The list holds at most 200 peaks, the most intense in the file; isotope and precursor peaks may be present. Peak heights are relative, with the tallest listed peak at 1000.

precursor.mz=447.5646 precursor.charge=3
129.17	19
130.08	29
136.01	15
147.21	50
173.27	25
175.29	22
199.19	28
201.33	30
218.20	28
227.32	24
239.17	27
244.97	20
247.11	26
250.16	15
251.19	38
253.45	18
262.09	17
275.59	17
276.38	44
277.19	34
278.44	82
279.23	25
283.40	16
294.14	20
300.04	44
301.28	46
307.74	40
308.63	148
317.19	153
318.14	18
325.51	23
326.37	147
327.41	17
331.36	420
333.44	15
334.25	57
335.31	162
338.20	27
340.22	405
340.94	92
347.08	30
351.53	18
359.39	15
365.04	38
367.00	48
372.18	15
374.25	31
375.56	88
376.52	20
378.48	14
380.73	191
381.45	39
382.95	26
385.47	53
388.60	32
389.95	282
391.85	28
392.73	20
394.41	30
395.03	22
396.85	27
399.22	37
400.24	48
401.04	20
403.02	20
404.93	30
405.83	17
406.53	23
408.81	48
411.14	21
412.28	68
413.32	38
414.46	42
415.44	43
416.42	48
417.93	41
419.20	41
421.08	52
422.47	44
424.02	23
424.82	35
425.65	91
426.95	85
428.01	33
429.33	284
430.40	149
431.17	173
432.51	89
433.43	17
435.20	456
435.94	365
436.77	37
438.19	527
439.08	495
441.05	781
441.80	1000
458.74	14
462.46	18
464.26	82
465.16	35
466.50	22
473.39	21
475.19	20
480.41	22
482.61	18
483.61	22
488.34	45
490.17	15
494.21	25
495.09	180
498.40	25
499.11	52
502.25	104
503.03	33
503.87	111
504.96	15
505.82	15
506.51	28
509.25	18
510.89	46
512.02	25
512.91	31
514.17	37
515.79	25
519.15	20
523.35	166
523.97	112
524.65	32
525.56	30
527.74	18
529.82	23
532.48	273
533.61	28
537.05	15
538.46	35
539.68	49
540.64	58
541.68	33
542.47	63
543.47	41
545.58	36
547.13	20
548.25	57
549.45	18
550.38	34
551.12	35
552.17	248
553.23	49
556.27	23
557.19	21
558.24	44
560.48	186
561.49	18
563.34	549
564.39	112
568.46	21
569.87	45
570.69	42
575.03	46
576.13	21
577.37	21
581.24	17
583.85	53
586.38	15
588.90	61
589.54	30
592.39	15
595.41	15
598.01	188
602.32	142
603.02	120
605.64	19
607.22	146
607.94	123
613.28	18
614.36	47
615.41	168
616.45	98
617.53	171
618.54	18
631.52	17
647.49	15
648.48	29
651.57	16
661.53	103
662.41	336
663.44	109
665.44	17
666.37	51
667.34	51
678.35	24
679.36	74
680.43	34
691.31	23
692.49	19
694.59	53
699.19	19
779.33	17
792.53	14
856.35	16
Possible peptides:
1. HTVFGHVVEGMK	near certain, 99%
Modified residues: none
Formula: C60H93N17O16S
Calculated mass: 1339.6707 Da
Error: +1.0 ppm
Precursor neutral mass: 1339.672 Da
Ions assigned: p-H2O³⁺ at 441.80 | y5 at 563.34 | b6-H2O²⁺ or y6²⁺ at 331.36 | b6²⁺ at 340.22 | y6 at 662.41 | b7²⁺ at 389.95 | b10²⁺ at 532.48 | y10²⁺ at 552.17 | b7-H2O²⁺ at 380.73 | b11²⁺ at 598.01 | b10-H2O²⁺ at 523.35 | y3 at 335.31 | y3-H2O at 317.19 | y11²⁺ at 602.32 | y5 isotope at 564.39 | b9²⁺ at 503.87 | y6 isotope at 663.44 | y9²⁺ at 502.25 | y2 at 278.44 | y4 at 464.26 | b6 at 679.36 | y1 at 147.21 | y4 isotope at 465.16 | b6 isotope at 680.43 | b2 at 239.17 | b3 at 338.20

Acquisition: The study covers Bathymodiolus thermophilus and Bathymodiolus azoricus. Recorded for this sample: material: gill tissue. Digestion protease: trypsin. Fragment m/z values are accurate only to about 0.5.